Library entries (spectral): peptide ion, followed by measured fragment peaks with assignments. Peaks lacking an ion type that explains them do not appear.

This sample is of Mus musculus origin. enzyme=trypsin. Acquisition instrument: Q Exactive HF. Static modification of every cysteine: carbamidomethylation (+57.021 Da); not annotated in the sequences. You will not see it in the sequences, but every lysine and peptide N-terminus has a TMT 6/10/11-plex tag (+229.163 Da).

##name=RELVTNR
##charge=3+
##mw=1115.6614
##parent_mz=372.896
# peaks
(102.056,11) = immonium E
(112.087,34) = immonium R-NH3
(158.093,21) = y1-NH3
(175.119,81) = y1
(193.640,41) = b1++
(216.098,11) = int TN
(230.171,15) = tag ion
(243.134,3) = int EL
(258.161,34) = b2++
(272.136,27) = y2-NH3
(289.162,21) = y2
(314.210,9) = int LVT
(314.702,23) = b3++
(364.237,16) = b4++
(367.219,7) = p-NH3+++
(390.210,90) = y3
(405.755,12) = b5-H2O++
(414.763,6) = b5++
(471.263,9) = y4-H2O
(471.783,6) = b6++
(489.279,47) = y4
(498.288,100) = b2-NH3
(602.363,21) = y5
(611.372,45) = b3-NH3
(628.400,6) = b3
(710.442,7) = b4-NH3
(727.466,5) = b4
(731.405,14) = y6
Probability: 99%

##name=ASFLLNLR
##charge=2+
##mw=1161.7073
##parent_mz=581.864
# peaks
(112.088,11) = immonium R-NH3
(120.081,23) = immonium F
(158.093,19) = y1-NH3
(175.119,56) = y1
(200.140,12) = int LN-CO
(228.135,13) = int LN
(230.170,100) = tag ion
(235.108,9) = int SF
(271.177,12) = y2-NH3
(273.213,14) = a1
(288.203,8) = y2
(301.208,17) = b1
(341.218,7) = int LLN
(348.192,12) = int SFL
(385.219,11) = y3-NH3
(388.240,18) = b2
(402.247,5) = y3
(507.314,16) = a3
(515.330,7) = y4
(517.299,6) = b3-H2O
(535.308,66) = b3
(620.399,12) = a4
(628.415,3) = y5
(648.393,76) = b4
(761.477,27) = b5
(775.485,5) = y6
(862.517,13) = y7
(875.520,17) = b6
Probability: 99%

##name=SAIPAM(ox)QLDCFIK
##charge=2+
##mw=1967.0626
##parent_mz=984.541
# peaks
(101.072,4) = immonium Q
(120.081,14) = immonium F
(141.102,4) = int PA-CO
(169.097,8) = int PA
(183.149,7) = int IP-CO
(211.144,4) = int IP
(230.170,100) = tag ion
(289.208,7) = a1
(316.132,3) = int PAM(ox)
(317.203,28) = b1
(360.245,25) = a2
(370.229,6) = b2-H2O
(376.276,62) = y1
(388.240,86) = b2
(444.192,3) = int PAM(ox)Q
(473.329,33) = a3
(489.360,17) = y2
(501.324,45) = b3
(636.428,7) = y3
(669.413,8) = b5
(796.459,16) = y4
(880.507,3) = b7-CH4SO
(911.488,6) = y5
(1024.576,5) = y6
(1235.659,3) = y8-CH4SO
(1403.759,10) = y10-CH4SO
(1404.764,12) = y10-CH4SO iso1
Probability: 99%

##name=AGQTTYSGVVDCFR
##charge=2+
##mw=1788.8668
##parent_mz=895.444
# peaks
(112.087,6) = immonium R-NH3
(120.081,19) = immonium F
(133.043,9) = immonium C(cam)
(136.076,17) = immonium Y
(158.093,16) = y1-NH3
(175.119,44) = y1
(230.170,96) = tag ion
(244.129,7) = int SGV
(273.213,26) = a1
(276.065,10) = int DC
(280.112,19) = int CF-CO
(301.208,28) = b1
(305.161,17) = y2-NH3
(308.106,6) = int CF
(322.187,9) = y2
(330.234,5) = a2
(358.229,24) = b2
(458.293,20) = a3
(465.191,13) = y3-NH3
(482.219,100) = y3
(486.288,33) = b3
(559.341,10) = a4
(580.219,8) = y4-NH3
(587.336,18) = b4
(597.247,6) = y4
(660.388,7) = a5
(670.373,8) = b5-H2O
(688.384,24) = b5
(696.313,5) = y5
(823.452,8) = a6
(851.447,13) = b6
(938.480,10) = b7
(939.442,7) = y8
(977.489,6) = b8-H2O
(995.502,28) = b8
(1066.570,8) = a9
(1094.570,10) = b9
(1102.505,5) = y9
(1103.505,6) = y9 iso1
(1203.551,5) = y10
(1204.552,6) = y10 iso1
(1304.590,5) = y11
(1305.599,6) = y11 iso1
(1308.672,6) = b11
(1309.671,6) = b11 iso1
Probability: 99%

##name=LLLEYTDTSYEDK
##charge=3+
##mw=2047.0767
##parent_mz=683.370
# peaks
(102.056,9) = immonium E
(136.076,100) = immonium Y
(171.077,9) = int TS-H2O
(189.087,4) = int TS
(199.072,6) = int TD-H2O
(217.082,8) = int TD
(223.108,12) = int SY-CO
(230.170,43) = tag ion
(237.124,3) = int YT-CO
(247.108,7) = int YT-H2O
(251.103,2) = int SY
(265.119,8) = int YT
(275.103,3) = int EY-H2O
(293.113,3) = int EY
(315.259,9) = a1
(343.254,27) = b1
(376.276,51) = y1
(428.344,5) = a2
(456.339,44) = b2
(491.303,36) = y2
(541.429,4) = a3
(569.423,42) = b3
(602.335,8) = y3-H2O
(620.346,38) = y3
(670.471,11) = a4
(698.466,94) = b4
(783.410,17) = y4
(833.535,7) = a5
(861.530,21) = b5
(870.441,9) = y5
(944.569,2) = b6-H2O
(962.579,5) = b6
(971.491,3) = y6
(1077.606,10) = b7
(1247.672,2) = b9-H2O
Probability: 99%

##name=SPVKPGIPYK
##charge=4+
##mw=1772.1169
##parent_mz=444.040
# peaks
(136.076,10) = immonium Y
(155.082,15) = int PG
(230.170,100) = tag ion
(289.208,10) = a1
(317.202,33) = b1
(318.700,17) = y3++
(376.276,72) = y1
(386.260,4) = a2
(426.789,2) = b4-H2O++
(435.795,90) = b4++
(484.320,5) = b5++
(485.329,11) = a3
(512.337,12) = int KPG
(512.832,59) = b6++
(539.340,76) = y2
(554.387,8) = int PVK
(569.373,3) = b7++
(636.393,40) = y3
(708.462,5) = int PVKPG
Probability: 99%